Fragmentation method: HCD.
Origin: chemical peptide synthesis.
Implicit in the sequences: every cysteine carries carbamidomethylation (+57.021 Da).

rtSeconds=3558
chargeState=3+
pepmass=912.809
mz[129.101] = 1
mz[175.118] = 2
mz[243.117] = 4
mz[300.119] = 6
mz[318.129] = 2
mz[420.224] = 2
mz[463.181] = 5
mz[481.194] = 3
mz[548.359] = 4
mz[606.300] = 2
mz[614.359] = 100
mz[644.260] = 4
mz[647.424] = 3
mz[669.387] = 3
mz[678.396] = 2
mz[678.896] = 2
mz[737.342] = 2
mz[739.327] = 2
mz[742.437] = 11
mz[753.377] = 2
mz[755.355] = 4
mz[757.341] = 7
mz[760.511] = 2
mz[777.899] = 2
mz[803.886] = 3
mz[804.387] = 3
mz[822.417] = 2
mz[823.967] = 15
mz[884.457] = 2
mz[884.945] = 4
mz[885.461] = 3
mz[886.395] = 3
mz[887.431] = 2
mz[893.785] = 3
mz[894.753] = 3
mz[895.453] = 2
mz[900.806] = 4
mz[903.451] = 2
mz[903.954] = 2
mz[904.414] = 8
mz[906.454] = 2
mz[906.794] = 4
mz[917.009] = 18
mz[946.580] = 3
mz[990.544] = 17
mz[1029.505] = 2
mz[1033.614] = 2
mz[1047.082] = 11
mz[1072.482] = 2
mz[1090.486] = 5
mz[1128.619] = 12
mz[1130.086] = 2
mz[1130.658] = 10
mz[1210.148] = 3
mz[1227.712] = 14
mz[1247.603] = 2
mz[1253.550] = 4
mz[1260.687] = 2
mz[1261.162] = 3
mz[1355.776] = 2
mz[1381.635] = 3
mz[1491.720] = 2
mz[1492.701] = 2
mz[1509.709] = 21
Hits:
1. DTTYYLFWYKQPPSGELVFLIR | 99%
Chemical formula: C134H190N28O34; Calculated mass: 2735.3999 Da; Backbone bonds with an ion: 17 of 21; Neutral mass: 2735.405 Da; Residues whose order the peaks leave open: D1-T2, G15-E16, F19-I21
Ions assigned: 175.118 y(1) | 300.119 b(3)-H2O | 318.129 b(3) | 420.224 int. YKQ | 463.181 b(4)-H2O | 481.194 b(4) | 548.359 y(4) | 614.359 y(11)++ | 644.260 b(5) | 647.424 y(5) | 669.387 y(12)-H2O++ | 678.396 y(12)++ | 678.896 y(12)++ M+1 | 739.327 b(6)-H2O | 742.437 y(13)++ | 755.355 b(11)++ | 757.341 b(6) | 760.511 y(6) | 803.886 b(12)++ | 804.387 b(12)++ M+1 | 823.967 y(14)++ | 886.395 b(7)-H2O | 904.414 b(7) | 906.794 prec-H2O+++ | 917.009 y(15)++ | 946.580 y(8) | 990.544 y(16)++ | 1033.614 y(9) | 1047.082 y(17)++ | 1072.482 b(8)-H2O | 1090.486 b(8) | 1128.619 y(18)++ | 1130.658 y(10) | 1210.148 y(19)++ | 1227.712 y(11) | 1253.550 b(9) | 1260.687 y(20)++ | 1355.776 y(12) | 1381.635 b(10) | 1491.720 b(11)-H2O | 1492.701 b(11)-NH3 | 1509.709 b(11)